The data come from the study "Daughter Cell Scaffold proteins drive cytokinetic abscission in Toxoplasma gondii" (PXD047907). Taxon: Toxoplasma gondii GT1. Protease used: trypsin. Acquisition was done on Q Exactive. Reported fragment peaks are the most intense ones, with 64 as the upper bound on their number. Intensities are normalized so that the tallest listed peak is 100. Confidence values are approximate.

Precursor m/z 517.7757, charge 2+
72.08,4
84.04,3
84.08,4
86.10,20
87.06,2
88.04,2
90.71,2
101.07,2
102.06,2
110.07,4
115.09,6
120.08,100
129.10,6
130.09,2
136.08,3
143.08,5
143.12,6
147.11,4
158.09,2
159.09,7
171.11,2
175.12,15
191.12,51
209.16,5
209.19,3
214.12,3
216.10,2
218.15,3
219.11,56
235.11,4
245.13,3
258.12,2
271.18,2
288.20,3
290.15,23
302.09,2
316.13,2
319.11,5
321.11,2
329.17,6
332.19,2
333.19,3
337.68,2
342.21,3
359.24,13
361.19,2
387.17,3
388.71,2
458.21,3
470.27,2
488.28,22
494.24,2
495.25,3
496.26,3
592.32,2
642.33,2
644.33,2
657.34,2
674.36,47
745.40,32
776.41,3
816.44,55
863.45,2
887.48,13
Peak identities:
175.12,y1+ +R
288.20,y2+ +L
359.24,y3+ +A
488.28,y4+ +E
674.36,y5+ +W
337.68,y5++
745.40,y6+ +A
816.44,y7+ +A
887.48,y8+ +A
219.11,b2+ +FA
290.15,b3+ +A
361.19,b4+ +A
158.09,y1-NH3+
271.18,y2-NH3+
342.21,y3-NH3+
470.27,y4-H2O+
657.34,y5-NH3+
329.17,y5-NH3++
191.12,a2+
333.19,a4+
115.09,int(AA-CO)
143.08,int(AA)
214.12,int(AAA)
258.12,int(AW)
316.13,int(WE)
458.21,int(AAWE)
84.04,E-H2O immonium
86.10,L/I immonium
102.06,E immonium
120.08,F immonium
159.09,W immonium
Leading candidate: FAAAWEALR, 99%
Modified residues: none
Molecular formula: C49H71N13O12
Calculated monoisotopic mass: 1033.5345 Da
Explained intensity: 84%
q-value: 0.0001
Protein match: CTP synthase (TGGT1_299210, A0A125YWQ6)
Neutral mass: 1033.537 Da
Order not shown by the fragments: none